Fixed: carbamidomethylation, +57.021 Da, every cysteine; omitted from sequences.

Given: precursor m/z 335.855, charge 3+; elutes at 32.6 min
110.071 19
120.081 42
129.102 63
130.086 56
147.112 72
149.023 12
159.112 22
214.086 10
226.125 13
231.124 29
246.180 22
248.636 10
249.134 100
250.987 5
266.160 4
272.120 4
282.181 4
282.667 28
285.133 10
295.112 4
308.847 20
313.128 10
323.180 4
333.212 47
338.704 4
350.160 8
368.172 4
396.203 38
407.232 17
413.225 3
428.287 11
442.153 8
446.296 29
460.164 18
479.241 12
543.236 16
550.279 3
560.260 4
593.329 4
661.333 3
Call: KHFM[Oxidation]LSVK (99%)
Mods: oxidation on M4 | Molecular formula: C46H76N12O11S | Explained intensity: 69% | Bonds covered: 6 of 7 | Taxon: Homo sapiens | Observed mass: 1004.543 Da | Order not fixed by the main ion series: K1-H2
Peak labels:
m/z 147.112: y(1)+ +K
m/z 246.180: y(2)+ +V
m/z 333.212: y(3)+ +S
m/z 446.296: y(4)+ +L
m/z 593.329: y(5)+ +M[Oxidation]
m/z 266.160: b(2)+ +KH
m/z 413.225: b(3)+ +F
m/z 560.260: b(4)+ +M[Oxidation]
m/z 129.102: y(1)-H2O+
m/z 130.086: y(1)-NH3+
m/z 428.287: y(4)-H2O+
m/z 249.134: b(2)-NH3+
m/z 396.203: b(3)-NH3+
m/z 543.236: b(4)-NH3+
m/z 272.120: b(4)-NH3++
m/z 285.133: internal HF
m/z 295.112: internal FM[Oxidation]
m/z 110.071: imm. H
m/z 120.081: imm. F

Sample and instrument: Biological source: Homo sapiens. The digesting enzyme was trypsin. Fragmentation = HCD.